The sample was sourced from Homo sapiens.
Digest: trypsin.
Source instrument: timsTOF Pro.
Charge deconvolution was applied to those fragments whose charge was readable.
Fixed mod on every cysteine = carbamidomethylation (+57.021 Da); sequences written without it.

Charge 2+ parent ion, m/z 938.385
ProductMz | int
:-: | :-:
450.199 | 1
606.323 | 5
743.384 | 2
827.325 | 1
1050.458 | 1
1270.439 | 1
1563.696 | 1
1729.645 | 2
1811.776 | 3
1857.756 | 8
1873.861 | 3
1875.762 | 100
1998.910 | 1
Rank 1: HSQTDQEPM(+15.99)CPVGMN(+0.98)K [35%]; HSQTDQEPMCP(+15.99)VGMN(+0.98)K [5%]; HSQTDQEP(+15.99)MCPVGMN(+0.98)K [5%]; something else [55%]
Precursor neutral mass: 1874.755 Da
Fragment annotation for the first candidate: 450.199 (y4), 1050.458 (y9), 1729.645 (b15), 1875.762 (prec)